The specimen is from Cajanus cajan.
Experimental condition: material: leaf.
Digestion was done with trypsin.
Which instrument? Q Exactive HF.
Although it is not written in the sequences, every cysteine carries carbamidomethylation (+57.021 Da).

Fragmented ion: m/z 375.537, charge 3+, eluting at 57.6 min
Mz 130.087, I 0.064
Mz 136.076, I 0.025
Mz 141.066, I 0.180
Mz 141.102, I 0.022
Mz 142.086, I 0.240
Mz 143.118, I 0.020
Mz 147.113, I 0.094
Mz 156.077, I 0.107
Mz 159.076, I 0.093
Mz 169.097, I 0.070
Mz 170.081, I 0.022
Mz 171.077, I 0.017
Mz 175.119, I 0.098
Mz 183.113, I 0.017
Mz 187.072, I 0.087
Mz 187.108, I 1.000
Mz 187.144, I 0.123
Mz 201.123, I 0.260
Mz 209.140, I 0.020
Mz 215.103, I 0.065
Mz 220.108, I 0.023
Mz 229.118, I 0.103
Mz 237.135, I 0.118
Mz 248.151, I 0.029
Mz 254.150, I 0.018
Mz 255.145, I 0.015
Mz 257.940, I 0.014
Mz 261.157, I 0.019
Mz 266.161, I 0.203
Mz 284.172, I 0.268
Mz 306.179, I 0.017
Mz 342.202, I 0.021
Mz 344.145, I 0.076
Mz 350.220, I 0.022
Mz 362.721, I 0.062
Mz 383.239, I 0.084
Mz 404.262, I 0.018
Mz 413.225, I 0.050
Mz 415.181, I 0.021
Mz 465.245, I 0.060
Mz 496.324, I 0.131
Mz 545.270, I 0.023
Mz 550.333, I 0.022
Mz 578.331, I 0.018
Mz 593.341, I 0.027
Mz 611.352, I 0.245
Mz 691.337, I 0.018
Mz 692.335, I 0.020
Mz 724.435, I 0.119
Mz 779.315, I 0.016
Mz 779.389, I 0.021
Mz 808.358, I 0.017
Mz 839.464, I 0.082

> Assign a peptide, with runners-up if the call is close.
DVADLDLVHK, 99%

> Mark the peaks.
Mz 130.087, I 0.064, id y(1)-NH3
Mz 136.076, I 0.025, id none
Mz 141.066, I 0.180, id none
Mz 141.102, I 0.022, id none
Mz 142.086, I 0.240, id none
Mz 143.118, I 0.020, id none
Mz 147.113, I 0.094, id y(1)
Mz 156.077, I 0.107, id none
Mz 159.076, I 0.093, id int AD-CO
Mz 169.097, I 0.070, id none
Mz 170.081, I 0.022, id none
Mz 171.077, I 0.017, id none
Mz 175.119, I 0.098, id none
Mz 183.113, I 0.017, id none
Mz 187.072, I 0.087, id int AD
Mz 187.108, I 1.000, id a(2)
Mz 187.144, I 0.123, id none
Mz 201.123, I 0.260, id int DL-CO
Mz 209.140, I 0.020, id int VH-CO
Mz 215.103, I 0.065, id b(2)
Mz 220.108, I 0.023, id none
Mz 229.118, I 0.103, id int DL
Mz 237.135, I 0.118, id int VH
Mz 248.151, I 0.029, id none
Mz 254.150, I 0.018, id none
Mz 255.145, I 0.015, id none
Mz 257.940, I 0.014, id none
Mz 261.157, I 0.019, id none
Mz 266.161, I 0.203, id y(2)-H2O
Mz 284.172, I 0.268, id y(2)
Mz 306.179, I 0.017, id y(5)++
Mz 342.202, I 0.021, id int LDL
Mz 344.145, I 0.076, id int DLD
Mz 350.220, I 0.022, id int LVH
Mz 362.721, I 0.062, id y(6)++
Mz 383.239, I 0.084, id y(3)
Mz 404.262, I 0.018, id none
Mz 413.225, I 0.050, id none
Mz 415.181, I 0.021, id int ADLD
Mz 465.245, I 0.060, id int DLVH
Mz 496.324, I 0.131, id y(4)
Mz 545.270, I 0.023, id none
Mz 550.333, I 0.022, id none
Mz 578.331, I 0.018, id none
Mz 593.341, I 0.027, id y(5)-H2O
Mz 611.352, I 0.245, id y(5)
Mz 691.337, I 0.018, id none
Mz 692.335, I 0.020, id none
Mz 724.435, I 0.119, id y(6)
Mz 779.315, I 0.016, id none
Mz 779.389, I 0.021, id none
Mz 808.358, I 0.017, id none
Mz 839.464, I 0.082, id y(7)

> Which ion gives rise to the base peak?
m/z 187.108 corresponds to a(2), i.e. the first 2 residues (DV), charge 1+, minus CO.

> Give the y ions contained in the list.
y1, y2, y3, y4, y5, y6 and y7.